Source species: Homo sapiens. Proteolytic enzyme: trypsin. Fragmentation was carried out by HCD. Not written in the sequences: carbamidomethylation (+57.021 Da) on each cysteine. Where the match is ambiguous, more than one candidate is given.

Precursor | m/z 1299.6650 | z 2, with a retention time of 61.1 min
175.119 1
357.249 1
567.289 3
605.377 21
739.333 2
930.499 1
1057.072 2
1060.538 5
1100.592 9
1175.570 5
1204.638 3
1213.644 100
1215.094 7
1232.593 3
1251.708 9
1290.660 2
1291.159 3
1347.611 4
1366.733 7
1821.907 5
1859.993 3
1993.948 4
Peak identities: 1213.644 y22 2+, 605.377 y5, 1251.708 y11, 1100.592 y20 2+, 1366.733 y12, 1175.570 b22-NH3 2+, 1347.611 b13, 1993.948 b19, 1232.593 b12, 1291.159 precursor-NH3 2+, 567.289 internal PESPR, 1204.638 y22-H2O 2+, 1859.993 y17, 739.333 b7, 1057.072 y19 2+, 1290.660 precursor-H2O 2+, 175.119 y1, 930.499 y17 2+
Putative IDs:
* GDPESPRPPALDDAFSILDLFLGR (90%)
PTMs: none; Molecular formula: C117H180N30O37; Calculated mass: 2597.3126 Da; Precursor mass error: +1.1 ppm; Explained intensity: 91%; Bonds covered: 8 of 23; Protein match: HCLS1-associated protein X-1 (HAX1, O00165); Protein's organism: Homo sapiens; Neutral mass: 2597.315 Da